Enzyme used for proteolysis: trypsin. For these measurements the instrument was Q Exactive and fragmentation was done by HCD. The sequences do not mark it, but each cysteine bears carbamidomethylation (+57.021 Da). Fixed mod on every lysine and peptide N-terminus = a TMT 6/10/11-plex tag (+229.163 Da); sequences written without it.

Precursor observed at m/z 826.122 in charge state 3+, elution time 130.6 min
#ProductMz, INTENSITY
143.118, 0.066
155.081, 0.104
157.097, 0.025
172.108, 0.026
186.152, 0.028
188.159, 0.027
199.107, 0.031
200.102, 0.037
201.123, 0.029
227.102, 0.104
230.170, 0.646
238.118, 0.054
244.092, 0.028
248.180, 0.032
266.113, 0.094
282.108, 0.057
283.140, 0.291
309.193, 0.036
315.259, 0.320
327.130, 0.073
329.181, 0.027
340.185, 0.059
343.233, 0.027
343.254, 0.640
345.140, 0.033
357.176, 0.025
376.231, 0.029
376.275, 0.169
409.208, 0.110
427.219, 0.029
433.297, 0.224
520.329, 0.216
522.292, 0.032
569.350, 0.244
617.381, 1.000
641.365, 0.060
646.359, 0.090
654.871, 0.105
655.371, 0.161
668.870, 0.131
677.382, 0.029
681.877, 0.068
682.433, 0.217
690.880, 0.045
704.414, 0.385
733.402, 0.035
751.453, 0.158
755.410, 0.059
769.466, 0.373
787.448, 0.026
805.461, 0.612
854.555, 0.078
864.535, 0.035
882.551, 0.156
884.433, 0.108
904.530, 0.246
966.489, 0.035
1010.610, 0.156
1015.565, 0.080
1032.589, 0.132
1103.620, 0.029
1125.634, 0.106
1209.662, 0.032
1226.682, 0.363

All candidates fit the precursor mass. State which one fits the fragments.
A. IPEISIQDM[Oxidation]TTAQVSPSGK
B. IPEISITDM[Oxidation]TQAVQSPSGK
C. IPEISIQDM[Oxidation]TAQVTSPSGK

Option C. Looking at matched b and y ions, we get 14 for A, 11 for B and 17 for C.

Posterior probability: 90%
Peak identities: {"internal AQ-CO": 172.108, "internal PE-CO": 199.107, "internal AQ": 200.102, "internal IS": 201.123, "internal PE": 227.102, "whole tag": 230.170, "internal QD": 244.092, "y4^2+": 309.193, "a1": 315.259, "internal SIQ": 329.181, "internal PEI": 340.185, "b1": 343.254, "internal IQD": 357.176, "y1": 376.275, "internal PEIS": 427.219, "y2": 433.297, "y3": 520.329, "b3": 569.350, "y4": 617.381, "b4": 682.433, "y5": 704.414, "b5-H2O": 751.453, "b5": 769.466, "y6-H2O": 787.448, "y6": 805.461, "a6": 854.555, "b6-H2O": 864.535, "b6": 882.551, "y7": 904.530, "b7": 1010.610, "y8-NH3": 1015.565, "y8": 1032.589, "y9": 1103.620, "b8": 1125.634}